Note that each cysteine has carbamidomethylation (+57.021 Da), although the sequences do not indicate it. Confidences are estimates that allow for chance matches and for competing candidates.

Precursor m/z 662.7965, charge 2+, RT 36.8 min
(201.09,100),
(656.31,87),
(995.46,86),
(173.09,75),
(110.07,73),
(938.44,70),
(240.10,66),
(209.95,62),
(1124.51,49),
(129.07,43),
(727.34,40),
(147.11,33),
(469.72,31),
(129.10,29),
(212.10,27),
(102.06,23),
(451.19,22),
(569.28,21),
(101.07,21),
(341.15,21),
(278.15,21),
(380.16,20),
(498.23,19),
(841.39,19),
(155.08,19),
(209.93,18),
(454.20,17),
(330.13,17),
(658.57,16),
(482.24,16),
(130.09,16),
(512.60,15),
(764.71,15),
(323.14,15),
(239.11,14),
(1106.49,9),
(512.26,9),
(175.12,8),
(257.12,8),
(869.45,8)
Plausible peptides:
1) AEEGPNASSGFMK - very high, 99%
Mods: none; Chemical formula: C55H85N15O21S; Theoretical neutral mass: 1323.5765 Da; Mass error: +1.5 ppm; Protein: Zinc finger protein 518A (ZNF518A, Q6AHZ1); Position in protein: 404-416; Organism: Homo sapiens; Residues the ladder does not order: A1-E2, G10-F11
Annotated peaks: imm E 102.06; y1-H2O 129.10; y1-NH3 130.09; y1 147.11; GP internal 155.08; a2 173.09; b2 201.09; PN internal 212.10; y2 278.15; b3 330.13; y9++ 469.72; y4 482.24; y10++ 498.23; y5 569.28; y6 656.31; y7 727.34; y8 841.39; y9 938.44; y10 995.46; y11-H2O 1106.49; y11 1124.51

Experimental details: Species: Homo sapiens. Sample details: strain: U2OS; material: cells; method: Q Exactive HF. Enzymatic digestion was performed using trypsin. Fragmentation by HCD.